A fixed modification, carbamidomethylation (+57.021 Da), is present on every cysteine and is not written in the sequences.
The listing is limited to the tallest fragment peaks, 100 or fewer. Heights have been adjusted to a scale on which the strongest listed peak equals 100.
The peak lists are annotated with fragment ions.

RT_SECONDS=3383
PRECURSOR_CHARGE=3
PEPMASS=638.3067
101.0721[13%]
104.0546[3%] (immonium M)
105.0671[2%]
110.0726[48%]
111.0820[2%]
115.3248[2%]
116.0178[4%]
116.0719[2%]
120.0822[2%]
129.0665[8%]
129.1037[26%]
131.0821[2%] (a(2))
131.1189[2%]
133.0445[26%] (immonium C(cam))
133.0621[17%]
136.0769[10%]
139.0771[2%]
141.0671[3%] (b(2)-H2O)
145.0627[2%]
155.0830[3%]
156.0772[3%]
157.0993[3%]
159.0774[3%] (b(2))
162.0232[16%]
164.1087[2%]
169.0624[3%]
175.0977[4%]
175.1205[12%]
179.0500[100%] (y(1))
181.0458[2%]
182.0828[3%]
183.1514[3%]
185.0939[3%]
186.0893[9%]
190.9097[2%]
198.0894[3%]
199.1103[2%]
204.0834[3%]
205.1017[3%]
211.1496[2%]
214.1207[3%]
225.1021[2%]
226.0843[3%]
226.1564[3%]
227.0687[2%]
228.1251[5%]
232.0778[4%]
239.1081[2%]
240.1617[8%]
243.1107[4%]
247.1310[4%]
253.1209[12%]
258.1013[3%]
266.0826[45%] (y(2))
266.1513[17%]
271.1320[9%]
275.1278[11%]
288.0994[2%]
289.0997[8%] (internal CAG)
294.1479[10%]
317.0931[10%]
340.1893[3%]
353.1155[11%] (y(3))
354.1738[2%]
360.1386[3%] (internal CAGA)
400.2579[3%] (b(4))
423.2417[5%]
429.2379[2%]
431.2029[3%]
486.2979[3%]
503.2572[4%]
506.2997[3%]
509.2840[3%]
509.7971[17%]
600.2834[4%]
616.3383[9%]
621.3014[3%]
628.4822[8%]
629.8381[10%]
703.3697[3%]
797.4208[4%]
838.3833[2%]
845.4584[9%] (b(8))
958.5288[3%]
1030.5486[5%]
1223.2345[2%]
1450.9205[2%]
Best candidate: GTKIKDAMICAGASGVSSC - 90%
Modified residues: only the fixed ones
Elemental formula: C76H133N23O28S3
Theoretical neutral mass: 1911.8853 Da
Precursor error: +6.8 ppm
Explained intensity: 33%
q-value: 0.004
Protein match: Chymotrypsinogen A (P00766)
Location: 173-191
Neutral mass: 1911.898 Da

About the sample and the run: Source species: Oryctolagus sp. 'Rabbit_OD'. The study characterises a rabbit SUMO-remnant antibody that enriches peptides carrying the NQTGG remnant. It uses de novo sequencing of the antibody after digestion with different proteases, and cross-linking of the antibody with NQTGG-containing peptides, to map the paratope and key residues in the complementarity-determining regions. The digest was prepared with chymotrypsin.